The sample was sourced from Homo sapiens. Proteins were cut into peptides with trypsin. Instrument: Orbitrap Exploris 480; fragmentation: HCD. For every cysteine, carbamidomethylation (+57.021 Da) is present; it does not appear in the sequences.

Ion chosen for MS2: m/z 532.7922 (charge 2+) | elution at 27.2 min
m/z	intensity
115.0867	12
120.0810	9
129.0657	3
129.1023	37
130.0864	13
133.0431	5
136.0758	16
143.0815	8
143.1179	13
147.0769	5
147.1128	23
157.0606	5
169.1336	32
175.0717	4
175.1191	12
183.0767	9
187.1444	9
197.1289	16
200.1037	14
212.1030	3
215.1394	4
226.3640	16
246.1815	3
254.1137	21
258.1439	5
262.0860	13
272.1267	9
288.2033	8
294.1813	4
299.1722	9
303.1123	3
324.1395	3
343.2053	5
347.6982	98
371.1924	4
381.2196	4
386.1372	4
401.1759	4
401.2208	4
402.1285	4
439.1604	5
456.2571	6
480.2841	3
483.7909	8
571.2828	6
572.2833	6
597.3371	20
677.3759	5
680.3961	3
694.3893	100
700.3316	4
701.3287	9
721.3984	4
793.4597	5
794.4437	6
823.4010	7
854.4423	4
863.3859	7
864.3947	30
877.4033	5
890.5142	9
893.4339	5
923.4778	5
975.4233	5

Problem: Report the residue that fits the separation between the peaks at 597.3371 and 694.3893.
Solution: Delta = 97.0522; match: proline (P) (residue mass 97.0528).

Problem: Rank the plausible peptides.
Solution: SSPVPPVPER
Assignment confidence: 0.99

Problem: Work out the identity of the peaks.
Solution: y1+ = 175.1191; y5+ = 597.3371; y5++ = 299.1722; y6+ = 694.3893; y6++ = 347.6982; y7+ = 793.4597; y8+ = 890.5142; b2+ = 175.0717; b3+ = 272.1267; b4+ = 371.1924; b2-H2O+ = 157.0606; b3-H2O+ = 254.1137; a2+ = 147.0769; internal-PV-CO = 169.1336; internal-PV = 197.1289; internal-PVP = 294.1813

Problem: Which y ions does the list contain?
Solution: y1, y5, y6, y7 and y8.

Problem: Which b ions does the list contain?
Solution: b2, b3 and b4.